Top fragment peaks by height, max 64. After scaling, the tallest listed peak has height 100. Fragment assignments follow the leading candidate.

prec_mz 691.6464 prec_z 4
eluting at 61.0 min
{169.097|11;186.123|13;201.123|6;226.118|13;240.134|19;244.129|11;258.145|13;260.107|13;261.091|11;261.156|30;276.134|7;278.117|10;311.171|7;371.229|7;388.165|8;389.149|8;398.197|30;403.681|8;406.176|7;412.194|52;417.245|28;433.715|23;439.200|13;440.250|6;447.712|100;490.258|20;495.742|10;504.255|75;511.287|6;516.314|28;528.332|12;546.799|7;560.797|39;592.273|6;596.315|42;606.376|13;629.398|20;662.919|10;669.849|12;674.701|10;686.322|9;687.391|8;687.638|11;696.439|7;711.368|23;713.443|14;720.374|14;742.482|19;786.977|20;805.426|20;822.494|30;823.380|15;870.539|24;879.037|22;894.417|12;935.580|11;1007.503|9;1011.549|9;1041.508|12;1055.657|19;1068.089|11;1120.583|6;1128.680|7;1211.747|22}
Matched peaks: 261.156 [y(2) +NK], 417.245 [y(4) +GV], 516.314 [y(5) +V], 629.398 [y(6) +I], 742.482 [y(7) +L], 870.539 [y(8) +Q], 1055.657 [y(9) +K(+57.02)], 528.332 [y(9)++], 1211.747 [y(11) +GV], 606.376 [y(11)++], 662.919 [y(12)++ +L], 713.443 [y(13)++ +T], 786.977 [y(14)++ +F], 822.494 [y(15)++ +A], 879.037 [y(16)++ +L], 935.580 [y(17)++ +L], 686.322 [b(6)], 823.380 [b(7) +H], 412.194 [b(7)++], 894.417 [b(8) +A], 447.712 [b(8)++], 1007.503 [b(9) +L], 504.255 [b(9)++], 1120.583 [b(10) +L], 560.797 [b(10)++], 596.315 [b(11)++ +A], 669.849 [b(12)++ +F], 720.374 [b(13)++ +T], 805.426 [b(15)++ +LG], 1011.549 [b(18)++ +VK(+57.02)Q], 674.701 [b(18)+++], 1068.089 [b(19)++ +L], 244.129 [y(2)-NH3], 403.681 [b(7)-NH3++], 439.200 [b(8)-NH3++], 495.742 [b(9)-NH3++], 711.368 [b(13)-H2O++], 687.391 [p-NH3++++], 371.229 [TLGV internal], 687.638 [p-NH3++++ isotope]
Plausible peptides:
  NGQTREHALLAFTLGVK(+57.02)QLIVGVNK, probability 75%
Observed mass: 2762.556 Da

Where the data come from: Sample origin: Drosophila melanogaster. Recorded for this sample: material: ovary; genotype: transgenic Zucchini-TurboID; treatment: bait: Zucchini-TurboID; extract: streptavidin-enriched biotinylated peptides. Digestion was done with trypsin. Peptides were fragmented with HCD and the spectra were recorded on Orbitrap Eclipse.